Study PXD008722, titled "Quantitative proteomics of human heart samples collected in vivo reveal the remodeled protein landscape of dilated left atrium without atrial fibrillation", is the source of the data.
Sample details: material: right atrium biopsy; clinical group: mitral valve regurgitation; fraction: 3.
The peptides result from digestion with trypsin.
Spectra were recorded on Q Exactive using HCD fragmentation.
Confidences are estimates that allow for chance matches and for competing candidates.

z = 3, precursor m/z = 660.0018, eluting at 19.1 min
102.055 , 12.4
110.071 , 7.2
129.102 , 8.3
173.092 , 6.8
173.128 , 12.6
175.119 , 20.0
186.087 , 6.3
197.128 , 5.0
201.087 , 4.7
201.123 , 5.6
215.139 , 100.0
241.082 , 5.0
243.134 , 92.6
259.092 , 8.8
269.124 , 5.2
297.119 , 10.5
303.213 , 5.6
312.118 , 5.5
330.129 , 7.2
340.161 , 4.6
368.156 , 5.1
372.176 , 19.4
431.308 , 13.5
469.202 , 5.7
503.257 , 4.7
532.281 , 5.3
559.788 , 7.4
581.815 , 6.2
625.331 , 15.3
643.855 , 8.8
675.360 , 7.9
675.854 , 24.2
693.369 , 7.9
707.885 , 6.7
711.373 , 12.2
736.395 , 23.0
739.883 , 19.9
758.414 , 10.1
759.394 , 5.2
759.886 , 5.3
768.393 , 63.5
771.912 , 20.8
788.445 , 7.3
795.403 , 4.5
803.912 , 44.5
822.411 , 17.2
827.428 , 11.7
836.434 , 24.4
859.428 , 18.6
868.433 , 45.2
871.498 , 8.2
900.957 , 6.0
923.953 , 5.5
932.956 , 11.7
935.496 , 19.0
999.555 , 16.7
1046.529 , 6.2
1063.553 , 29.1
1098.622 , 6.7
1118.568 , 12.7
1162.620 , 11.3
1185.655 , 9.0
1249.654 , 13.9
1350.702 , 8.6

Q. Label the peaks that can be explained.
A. y1+ +R (175.119), y2+ +K (303.213), y3+ +K (431.308), y5+ +M(ox)N(deam) (693.369), y6+ +E (822.411), y7+ +I (935.496), y8+ +Q (1063.553), y8++ (532.281), y9+ +V (1162.620), y9++ (581.815), y10+ +S (1249.654), y10++ (625.331), y11+ +T (1350.702), y11++ (675.854), y12++ +A (711.373), y13++ +G (739.883), y14++ +G (768.393), y15++ +A (803.912), y16++ +E (868.433), y17++ +E (932.956), b2+ +LE (243.134), b3+ +E (372.176), y6-CH4SO+ (758.414), y7-CH4SO+ (871.498), y8-CH4SO+ (999.555), y8-NH3+ (1046.529), y9-CH4SO+ (1098.622), y10-CH4SO+ (1185.655), y11-CH4SO++ (643.855), y13-CH4SO++ (707.885), y14-CH4SO++ (736.395), y14-H2O++ (759.394), y14-NH3++ (759.886), y15-CH4SO++ (771.912), y15-NH3++ (795.403), y16-CH4SO++ (836.434), y16-H2O++ (859.428), y17-CH4SO++ (900.957), y17-H2O++ (923.953), a2+ (215.139), int. AT (173.092), int. AGG (186.087), int. EA (201.087), int. EE-H2O (241.082), int. EE (259.092), int. EEA-H2O (312.118), int. EEA (330.129), imm. E (102.055)

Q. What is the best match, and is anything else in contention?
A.
#1 LEEAGGATSVQIEM(ox)N(deam)KKR (confidence 99%)

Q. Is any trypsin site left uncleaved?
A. n = 2; after K16 and K17.